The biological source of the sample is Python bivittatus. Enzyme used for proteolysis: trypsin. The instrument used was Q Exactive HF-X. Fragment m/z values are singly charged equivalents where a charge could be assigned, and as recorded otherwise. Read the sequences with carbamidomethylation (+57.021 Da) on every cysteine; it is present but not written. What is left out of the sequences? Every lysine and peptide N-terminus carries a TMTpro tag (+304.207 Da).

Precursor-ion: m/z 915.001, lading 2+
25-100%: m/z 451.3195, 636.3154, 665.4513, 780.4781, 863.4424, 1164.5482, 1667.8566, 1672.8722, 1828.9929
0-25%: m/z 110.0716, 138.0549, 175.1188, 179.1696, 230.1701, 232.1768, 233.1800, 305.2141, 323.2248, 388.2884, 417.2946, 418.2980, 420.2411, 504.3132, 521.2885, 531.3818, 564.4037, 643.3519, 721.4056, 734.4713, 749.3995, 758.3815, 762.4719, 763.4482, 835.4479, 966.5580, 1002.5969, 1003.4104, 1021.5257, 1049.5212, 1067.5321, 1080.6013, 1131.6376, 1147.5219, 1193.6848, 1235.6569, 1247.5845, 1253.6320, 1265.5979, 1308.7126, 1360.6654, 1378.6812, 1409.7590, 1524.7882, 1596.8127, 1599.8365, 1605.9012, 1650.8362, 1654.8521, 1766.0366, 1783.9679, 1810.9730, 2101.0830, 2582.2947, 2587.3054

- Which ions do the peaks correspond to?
  305.2141 intact tag
420.2411 b1
451.3195 y1
521.2885 b2
564.4037 y2
636.3154 b3
665.4513 y3
721.4056 a4
749.3995 b4
762.4719 y4-H2O
763.4482 y4-NH3
780.4781 y4
835.4479 a5
863.4424 b5
966.5580 y5
1021.5257 a6
1049.5212 b6
1080.6013 y6
1147.5219 b7-NH3
1164.5482 b7
1193.6848 y7
1247.5845 b8-H2O
1265.5979 b8
1308.7126 y8
1360.6654 b9-H2O
1378.6812 b9
1409.7590 y9
1828.9929 parent

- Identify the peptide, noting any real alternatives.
  DTDINWN(deam)TLK [99%]

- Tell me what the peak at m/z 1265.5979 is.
  Ion: b8. m/z: 1265.5979. Corresponds to the first 8 residues (DTDINWNT), charge 1+.

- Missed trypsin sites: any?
  No.

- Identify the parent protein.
  Ovotransferrin-like isoform X1 (LOC103064616, A0A9F2WCU5), residues 460 to 469; it is shared, with other genes numbering 1.